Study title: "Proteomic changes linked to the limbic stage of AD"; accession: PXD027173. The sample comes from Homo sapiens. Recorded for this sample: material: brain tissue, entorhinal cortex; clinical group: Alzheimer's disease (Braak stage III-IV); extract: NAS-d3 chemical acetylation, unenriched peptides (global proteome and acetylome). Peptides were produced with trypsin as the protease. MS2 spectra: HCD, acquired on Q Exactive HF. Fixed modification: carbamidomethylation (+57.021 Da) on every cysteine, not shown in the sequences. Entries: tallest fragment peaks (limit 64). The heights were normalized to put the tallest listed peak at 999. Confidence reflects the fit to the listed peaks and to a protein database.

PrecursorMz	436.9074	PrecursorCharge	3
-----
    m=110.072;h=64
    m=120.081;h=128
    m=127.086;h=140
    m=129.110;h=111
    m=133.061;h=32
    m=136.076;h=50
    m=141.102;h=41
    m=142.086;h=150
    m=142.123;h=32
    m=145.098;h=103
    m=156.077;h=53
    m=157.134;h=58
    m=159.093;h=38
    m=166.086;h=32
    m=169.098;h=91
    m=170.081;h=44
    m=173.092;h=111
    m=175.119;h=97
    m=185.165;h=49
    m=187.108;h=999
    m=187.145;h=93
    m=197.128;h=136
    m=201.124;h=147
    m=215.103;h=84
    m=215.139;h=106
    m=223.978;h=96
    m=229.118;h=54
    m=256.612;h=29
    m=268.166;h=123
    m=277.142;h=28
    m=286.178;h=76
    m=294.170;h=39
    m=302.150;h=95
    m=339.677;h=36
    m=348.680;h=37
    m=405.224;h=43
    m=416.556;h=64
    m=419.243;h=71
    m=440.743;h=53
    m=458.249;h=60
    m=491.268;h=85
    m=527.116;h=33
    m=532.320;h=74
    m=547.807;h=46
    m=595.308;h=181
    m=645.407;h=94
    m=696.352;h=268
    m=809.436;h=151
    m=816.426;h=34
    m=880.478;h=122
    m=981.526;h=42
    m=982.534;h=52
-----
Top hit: DVITALTHRPW
Confidence: 99%
Modifications: none | Error: +1.3 ppm | Protein match: Glycerophosphodiester phosphodiesterase 1 (GDE1, Q9NZC3) | Residues: 219-229 | Protein's organism: Homo sapiens | Neutral mass: 1307.700 Da | Termini: one end was not made by the enzyme | Order not fixed by the main ion series: D1-V2, P10-W11
Matched peaks:
| m/z | ion |
|---|---|
| 302.150 | y2 |
| 458.249 | y3 |
| 595.308 | y4 |
| 696.352 | y5 |
| 348.680 | y5++ |
| 809.436 | y6 |
| 405.224 | y6++ |
| 880.478 | y7 |
| 440.743 | y7++ |
| 981.526 | y8 |
| 491.268 | y8++ |
| 547.807 | y9++ |
| 215.103 | b2 |
| 339.677 | y5-H2O++ |
| 187.108 | a2 |
| 145.098 | internal-TA-CO |
| 173.092 | internal-TA |
| 187.145 | internal-IT-CO |
| 197.128 | internal-IT-H2O |
| 215.139 | internal-IT |
| 268.166 | internal-ITA-H2O |
| 286.178 | internal-ITA |
| 294.170 | internal-HR |
| 110.072 | imm(H) |
| 159.093 | imm(W) |
| 982.534 | y8 isotope |